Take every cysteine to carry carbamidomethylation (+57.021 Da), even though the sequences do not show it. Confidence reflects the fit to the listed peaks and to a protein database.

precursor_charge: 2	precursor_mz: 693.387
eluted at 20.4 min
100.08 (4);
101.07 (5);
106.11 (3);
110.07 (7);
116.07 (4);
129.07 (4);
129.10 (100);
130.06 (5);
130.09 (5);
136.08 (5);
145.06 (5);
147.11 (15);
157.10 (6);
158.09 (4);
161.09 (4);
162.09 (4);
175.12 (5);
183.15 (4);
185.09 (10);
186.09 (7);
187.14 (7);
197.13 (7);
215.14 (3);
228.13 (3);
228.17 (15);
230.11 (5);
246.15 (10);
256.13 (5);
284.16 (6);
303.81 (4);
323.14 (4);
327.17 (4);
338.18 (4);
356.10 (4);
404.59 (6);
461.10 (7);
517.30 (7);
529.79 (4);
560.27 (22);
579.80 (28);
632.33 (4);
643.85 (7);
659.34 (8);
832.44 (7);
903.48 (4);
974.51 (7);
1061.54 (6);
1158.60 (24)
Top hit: VKPSAASIDAAK[+100.0160]K
Estimated probability: 70%
Also possible: other (30%)
Ion assignments:
100.08 (4) = ?;
101.07 (5) = ?;
106.11 (3) = ?;
110.07 (7) = ?;
116.07 (4) = ?;
129.07 (4) = ?;
129.10 (100) = y1-H2O;
130.06 (5) = ?;
130.09 (5) = y1-NH3;
136.08 (5) = ?;
145.06 (5) = ?;
147.11 (15) = y1;
157.10 (6) = ?;
158.09 (4) = ?;
161.09 (4) = ?;
162.09 (4) = ?;
175.12 (5) = ?;
183.15 (4) = ?;
185.09 (10) = ?;
186.09 (7) = ?;
187.14 (7) = ?;
197.13 (7) = ?;
215.14 (3) = ?;
228.13 (3) = ?;
228.17 (15) = b2;
230.11 (5) = ?;
246.15 (10) = ?;
256.13 (5) = internal PSA;
284.16 (6) = ?;
303.81 (4) = ?;
323.14 (4) = ?;
327.17 (4) = internal PSAA;
338.18 (4) = ?;
356.10 (4) = ?;
404.59 (6) = ?;
461.10 (7) = ?;
517.30 (7) = y4;
529.79 (4) = ?;
560.27 (22) = ?;
579.80 (28) = y11(2+);
632.33 (4) = y5;
643.85 (7) = y12(2+);
659.34 (8) = ?;
832.44 (7) = y7;
903.48 (4) = y8;
974.51 (7) = y9;
1061.54 (6) = y10;
1158.60 (24) = y11

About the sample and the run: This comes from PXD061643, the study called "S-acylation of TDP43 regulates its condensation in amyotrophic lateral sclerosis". This one is from Homo sapiens. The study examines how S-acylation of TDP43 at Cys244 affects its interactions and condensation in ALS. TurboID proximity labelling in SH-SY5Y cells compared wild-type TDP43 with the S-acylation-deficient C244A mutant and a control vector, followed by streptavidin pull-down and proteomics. Conditions of this sample: strain: SH-SY5Y; material: cells; genotype: control vector; extract: streptavidin pull-down. Protein digestion was performed with trypsin. Run on Q Exactive, fragmented with HCD.